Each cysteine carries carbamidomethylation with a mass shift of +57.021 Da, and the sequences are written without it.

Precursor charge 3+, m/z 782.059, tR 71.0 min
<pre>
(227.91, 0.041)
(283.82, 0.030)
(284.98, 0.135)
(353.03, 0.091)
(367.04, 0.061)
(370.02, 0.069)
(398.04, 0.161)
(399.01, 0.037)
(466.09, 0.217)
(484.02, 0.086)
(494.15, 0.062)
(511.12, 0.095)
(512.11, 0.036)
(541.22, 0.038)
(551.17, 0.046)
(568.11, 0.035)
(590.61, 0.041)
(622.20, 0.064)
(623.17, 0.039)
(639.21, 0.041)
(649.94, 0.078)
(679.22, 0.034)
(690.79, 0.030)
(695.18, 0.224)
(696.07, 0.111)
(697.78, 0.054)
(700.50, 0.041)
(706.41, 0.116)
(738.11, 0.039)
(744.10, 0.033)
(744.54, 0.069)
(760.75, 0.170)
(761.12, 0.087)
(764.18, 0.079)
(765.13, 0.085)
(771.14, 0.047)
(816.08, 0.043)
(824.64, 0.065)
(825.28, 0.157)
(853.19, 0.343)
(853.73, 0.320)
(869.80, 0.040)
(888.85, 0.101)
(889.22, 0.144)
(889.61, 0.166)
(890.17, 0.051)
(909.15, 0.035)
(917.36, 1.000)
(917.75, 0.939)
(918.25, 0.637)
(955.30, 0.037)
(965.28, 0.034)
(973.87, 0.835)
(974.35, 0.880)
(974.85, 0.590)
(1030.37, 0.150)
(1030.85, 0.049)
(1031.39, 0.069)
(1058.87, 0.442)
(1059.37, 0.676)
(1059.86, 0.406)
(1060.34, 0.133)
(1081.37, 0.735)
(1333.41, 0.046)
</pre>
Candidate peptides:
#1 NIGIIGAGQMGCGIAHVSAAAGYR - 90%
Modifications: only the fixed ones
Calculated monoisotopic mass: 2343.1576 Da
Observed mass: 2343.155 Da
Order taken from the database: N1-I2, G11-V17, S18-A20, A21-R24
Annotation: 466.09: y4; 695.18: y7; 760.75: y15^2+; 824.64: y16^2+; 853.19: y17^2+; 889.22: y18^2+; 917.36: y19^2+; 974.35: y20^2+; 1030.37: y21^2+; 1059.37: y22^2+; 706.41: y22^3+; 227.91: b2; 284.98: b3; 398.04: b4; 511.12: b5; 568.11: b6; 639.21: b7; 955.30: b10; 494.15: b5-NH3; 551.17: b6-NH3; 622.20: b7-NH3; 679.22: b8-NH3; 399.01: b4 isotope; 512.11: b5 isotope; 696.07: y7 isotope

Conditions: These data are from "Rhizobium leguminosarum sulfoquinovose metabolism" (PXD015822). In terms of species, the sample is from Rhizobium cf. leguminosarum. Experimental condition: material: whole cell lysate; treatment: sulfoquinovose. The digesting enzyme was trypsin. Spectra were recorded on LTQ Orbitrap Elite using CID fragmentation. The fragment scans are low resolution (about ±0.5 m/z).